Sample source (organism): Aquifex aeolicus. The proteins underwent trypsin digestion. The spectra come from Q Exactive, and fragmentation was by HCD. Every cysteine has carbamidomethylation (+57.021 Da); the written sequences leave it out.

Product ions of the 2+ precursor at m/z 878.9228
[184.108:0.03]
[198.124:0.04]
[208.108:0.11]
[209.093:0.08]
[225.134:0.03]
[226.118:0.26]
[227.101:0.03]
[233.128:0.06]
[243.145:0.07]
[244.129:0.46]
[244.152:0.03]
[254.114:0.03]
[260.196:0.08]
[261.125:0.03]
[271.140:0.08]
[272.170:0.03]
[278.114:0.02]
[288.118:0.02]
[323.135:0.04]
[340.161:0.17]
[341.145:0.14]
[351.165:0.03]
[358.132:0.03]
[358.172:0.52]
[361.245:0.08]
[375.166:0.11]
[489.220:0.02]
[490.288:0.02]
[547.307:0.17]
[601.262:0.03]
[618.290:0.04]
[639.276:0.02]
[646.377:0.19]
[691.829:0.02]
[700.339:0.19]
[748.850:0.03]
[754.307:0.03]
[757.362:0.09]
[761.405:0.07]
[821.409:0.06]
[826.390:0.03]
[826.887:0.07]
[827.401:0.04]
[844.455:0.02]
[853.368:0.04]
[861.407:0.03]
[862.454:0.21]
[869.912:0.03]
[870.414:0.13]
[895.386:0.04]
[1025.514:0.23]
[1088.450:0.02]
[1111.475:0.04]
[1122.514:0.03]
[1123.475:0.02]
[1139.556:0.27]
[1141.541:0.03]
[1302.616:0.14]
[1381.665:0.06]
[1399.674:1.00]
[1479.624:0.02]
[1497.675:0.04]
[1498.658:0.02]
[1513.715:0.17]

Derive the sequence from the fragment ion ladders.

The precursor ion at m/z 878.9228 carries charge 2+, so its neutral mass is 1755.831 Da.

y ladder as read from the C-terminus, with water plus a proton (19.018) as the base:
y2 260.196: +241.178 = a gap that could be K + L/I
y3 361.245: +101.049 = T
y4 490.288: +129.043 = E
y5 547.307: +57.019 = G
y6 646.377: +99.070 = V
y7 761.405: +115.028 = D
y8 862.454: +101.049 = T
y9 1025.514: +163.060 = Y
y10 1139.556: +114.042 = N
y11 1302.616: +163.060 = Y
y12 1399.674: +97.058 = P
y13 1513.715: +114.041 = N
Spacing between the final y ion and MH+: 243.12 = a gap that could be D + K, or R + S

Stepping through the b ions from the N-terminus, beginning from a proton (1.007):
b2 244.129: +243.122 = a gap that could be D + K, or R + S
b3 358.172: +114.043 = N
b5 618.290: +260.118 = a gap that could be L/I + M(+15.99), or P + Y
b7 895.386: +277.096 = a gap that could be N + Y
b9 1111.475: +216.089 = a gap that could be D + T, or E + S

Result: <243.122>NPYNYTDVGET<241.178>, incomplete where a mass is shown.

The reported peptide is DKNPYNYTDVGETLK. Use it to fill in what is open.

243.122: DK, 243.122 by calculation
241.178: LK, 241.179 by calculation
The whole peptide comes to 1755.832 Da, against 1755.831 measured.

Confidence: firm, 99%
Peaks accounted for: 1399.674: y12, 358.172: b3, 244.129: b2, 1139.556: y10, 226.118: b2-H2O, 1025.514: y9, 862.454: y8, 646.377: y6, 700.339: y12^2, 547.307: y5, 1513.715: y13, 340.161: b3-H2O, 341.145: b3-NH3, 1302.616: y11, 870.414: p-NH3^2, 375.166: int NPY, 757.362: y13^2, 260.196: y2, 361.245: y3, 761.405: y7, 243.145: int KN, 821.409: y14^2, 1381.665: y12-H2O, 233.128: int PY-CO, 618.290: b5, 895.386: b7, 1111.475: b9, 754.307: int PYNYTD, 869.912: p-H2O^2, 261.125: int PY, 601.262: b5-NH3, 748.850: y13-NH3^2, 227.101: b2-NH3, 278.114: int YN, 1479.624: b13-H2O, 639.276: int PYNYT, 490.288: y4, 288.118: int GET, 691.829: y12-NH3^2